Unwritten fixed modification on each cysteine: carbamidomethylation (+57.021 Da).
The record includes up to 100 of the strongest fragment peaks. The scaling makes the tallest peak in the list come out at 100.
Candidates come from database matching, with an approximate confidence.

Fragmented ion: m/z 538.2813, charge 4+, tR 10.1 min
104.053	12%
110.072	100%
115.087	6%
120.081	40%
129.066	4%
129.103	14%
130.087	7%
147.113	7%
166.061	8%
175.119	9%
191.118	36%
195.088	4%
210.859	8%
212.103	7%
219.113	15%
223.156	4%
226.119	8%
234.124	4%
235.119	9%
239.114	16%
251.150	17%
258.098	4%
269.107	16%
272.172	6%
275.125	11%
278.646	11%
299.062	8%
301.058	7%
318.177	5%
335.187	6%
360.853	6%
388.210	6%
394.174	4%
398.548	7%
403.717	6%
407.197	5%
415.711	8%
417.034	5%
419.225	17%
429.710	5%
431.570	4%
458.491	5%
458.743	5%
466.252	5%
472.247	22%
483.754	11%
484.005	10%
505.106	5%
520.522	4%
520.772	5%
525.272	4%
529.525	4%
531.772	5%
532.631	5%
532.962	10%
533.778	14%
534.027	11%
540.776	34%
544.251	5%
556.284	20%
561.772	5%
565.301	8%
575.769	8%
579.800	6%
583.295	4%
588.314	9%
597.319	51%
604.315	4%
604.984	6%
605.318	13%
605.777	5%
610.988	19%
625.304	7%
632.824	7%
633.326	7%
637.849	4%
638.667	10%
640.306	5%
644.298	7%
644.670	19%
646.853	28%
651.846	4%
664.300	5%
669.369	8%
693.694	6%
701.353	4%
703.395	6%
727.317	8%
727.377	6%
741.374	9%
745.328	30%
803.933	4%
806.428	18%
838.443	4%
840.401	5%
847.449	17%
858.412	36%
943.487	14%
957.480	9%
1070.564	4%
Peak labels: 147.113 (y1 +K), 318.177 (y3 +GN), 419.225 (y4 +T), 556.284 (y5 +H), 278.646 (y5^2+), 669.369 (y6 +I), 335.187 (y6^2+), 806.428 (y7 +H), 403.717 (y7^2+), 943.487 (y8 +H), 472.247 (y8^2+), 540.776 (y9^2+ +H), 360.853 (y9^3+), 597.319 (y10^2+ +L), 398.548 (y10^3+), 646.853 (y11^2+ +V), 431.570 (y11^3+), 703.395 (y12^2+ +L), 803.933 (y14^2+ +SN), 847.449 (y15^2+ +S), 565.301 (y15^3+), 610.988 (y16^3+ +H), 458.491 (y16^4+), 644.670 (y17^3+ +T), 483.754 (y17^4+), 693.694 (y18^3+ +F), 520.522 (y18^4+), 219.113 (b2 +AF), 544.251 (b5 +THS), 745.328 (b7 +SN), 858.412 (b8 +L), 429.710 (b8^2+), 957.480 (b9 +V), 1070.564 (b10 +L), 604.315 (b11^2+ +H), 741.374 (b13^2+ +HH), 129.103 (y1-18), 130.087 (y1-17), 531.772 (y9-18^2+), 588.314 (y10-18^2+), 637.849 (y11-18^2+), 838.443 (y15-18^2+), 727.317 (b7-18), 840.401 (b8-18), 191.118 (a2), 533.778 (p-18^4+), 534.027 (p-17^4+), 223.156 (int. LH-28), 239.114 (int. TH), 251.150 (int. LH), 275.125 (int. HH), 388.210 (int. LHH), 525.272 (int. LHHH), 110.072 (Imm-H), 120.081 (Imm-F), 458.743 (y16^4+ M+1), 484.005 (y17^4+ M+1), 520.772 (y18^4+ M+1)
Best match: AFTHSSNLVLHHHIHTGNK (prob. 0.99)
Modified residues: none | Monoisotopic mass: 2149.0930 Da | Protein match: Zinc finger protein 251 (ZNF251, Q9BRH9) | Residues: 245-263 | Taxon: Homo sapiens | Order not shown by the fragments: S6-N7, G17-N18

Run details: The sample originates from Homo sapiens. Recorded for this sample: strain: U2OS; material: cells; method: Q Exactive HF; fraction: F6. Enzyme used for proteolysis: trypsin. Fragmentation was done with HCD.